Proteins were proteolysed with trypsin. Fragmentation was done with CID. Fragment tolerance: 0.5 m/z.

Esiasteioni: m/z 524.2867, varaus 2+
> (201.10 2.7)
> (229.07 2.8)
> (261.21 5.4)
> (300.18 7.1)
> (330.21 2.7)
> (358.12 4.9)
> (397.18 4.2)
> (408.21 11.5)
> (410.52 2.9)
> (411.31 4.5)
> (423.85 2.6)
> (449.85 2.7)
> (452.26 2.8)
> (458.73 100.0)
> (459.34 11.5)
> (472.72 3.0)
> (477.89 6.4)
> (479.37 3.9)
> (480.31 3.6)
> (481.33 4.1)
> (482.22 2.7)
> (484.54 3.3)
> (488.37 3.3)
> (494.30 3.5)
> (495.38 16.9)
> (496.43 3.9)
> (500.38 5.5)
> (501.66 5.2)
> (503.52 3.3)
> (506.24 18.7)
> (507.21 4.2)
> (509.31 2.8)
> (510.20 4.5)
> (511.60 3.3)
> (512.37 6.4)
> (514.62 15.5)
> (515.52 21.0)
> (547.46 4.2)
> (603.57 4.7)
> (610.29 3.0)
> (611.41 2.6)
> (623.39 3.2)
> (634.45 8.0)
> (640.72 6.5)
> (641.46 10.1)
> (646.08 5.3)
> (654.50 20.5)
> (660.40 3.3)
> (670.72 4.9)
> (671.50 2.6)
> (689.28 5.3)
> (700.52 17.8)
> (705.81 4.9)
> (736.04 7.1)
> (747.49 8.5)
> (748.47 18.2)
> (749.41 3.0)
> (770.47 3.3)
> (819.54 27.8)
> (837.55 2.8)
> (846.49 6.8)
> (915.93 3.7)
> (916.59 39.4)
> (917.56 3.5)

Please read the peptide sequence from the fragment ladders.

The neutral mass is 1046.559 Da for the 2+ precursor at m/z 524.2867.

y-ion ladder, read starting at the C-terminus, from H2O plus a proton (19.018):
y? 261.21: +242.19 = possibly E + L/I, or K/Q + N (order not shown)
y? 408.21: +147.00 = F
y? 634.45: +226.24 = possibly E + P, or L/I + L/I (order not shown)
y? 748.47: +114.02 = N
y? 819.54: +71.07 = A
y? 916.59: +97.05 = P
MH+ minus the last y ion: 130.98 = M

Beginning at a proton (1.007), read the b ions from the N-terminus:
b2 229.07: +228.06 = possibly D + L/I, or E + V, or M + P, or N + N (order not shown)
b3 300.18: +71.11 = A

Together the steps give MPAN{226.24}F{242.19}, with each open stretch written as its mass.

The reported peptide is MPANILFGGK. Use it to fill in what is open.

226.24: IL, 226.168 by calculation
242.19: GGK, 242.138 by calculation
The whole peptide comes to 1046.558 Da, against 1046.559 measured.

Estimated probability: 0.99
Labelled peaks: y3 (261.21); y4 (408.21); y6 (634.45); y7 (748.47); y8 (819.54); y9 (916.59); y9^2 (458.73); b2 (229.07); b3 (300.18); b4-17 (397.18); b5-18 (509.31); b5-17 (510.20); b6-17 (623.39); b7-17 (770.47); a2 (201.10); p-18^2 (515.52); y7+i (749.41); y9+i (917.56)